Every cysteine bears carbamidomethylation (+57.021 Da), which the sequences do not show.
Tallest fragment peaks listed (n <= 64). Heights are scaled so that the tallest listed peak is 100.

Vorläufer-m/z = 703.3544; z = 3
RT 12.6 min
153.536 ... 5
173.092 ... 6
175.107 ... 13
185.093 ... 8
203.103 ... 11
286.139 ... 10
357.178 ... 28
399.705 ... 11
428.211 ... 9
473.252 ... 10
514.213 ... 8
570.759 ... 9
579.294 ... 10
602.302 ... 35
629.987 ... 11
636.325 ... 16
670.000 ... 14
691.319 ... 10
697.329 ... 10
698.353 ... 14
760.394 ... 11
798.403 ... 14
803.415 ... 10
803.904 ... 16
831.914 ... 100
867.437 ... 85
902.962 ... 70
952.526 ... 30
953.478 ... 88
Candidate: TTTAAGSSHSRPGVPVEGSPGR, probability 0.90
Chemical formula: C86H142N30O32 | Monoisotopic mass: 2107.0406 Da | Error: +0.3 ppm | Cleavages seen: 7 of 21 | Source protein: Metal transporter CNNM3 (CNNM3, Q8NE01) | Protein positions: 682-703 | Stretches of unproven order: S7-V14, P15-E17, G18-R22
Peak annotations:
- y5, 473.252
- y8, 798.403
- y8^2, 399.705
- y16^2, 803.415
- y17^2, 831.914
- y18^2, 867.437
- y19^2, 902.962
- y20^2, 953.478
- b2, 203.103
- b2-H2O, 185.093
- b3-H2O, 286.139
- b4-H2O, 357.178
- b5-H2O, 428.211
- a2, 175.107
- int TA, 173.092

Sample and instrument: Organism of origin: Homo sapiens. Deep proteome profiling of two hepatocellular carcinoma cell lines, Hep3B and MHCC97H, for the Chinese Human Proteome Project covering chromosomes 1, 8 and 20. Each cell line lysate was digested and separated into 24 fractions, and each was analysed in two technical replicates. The method of fragmentation was HCD.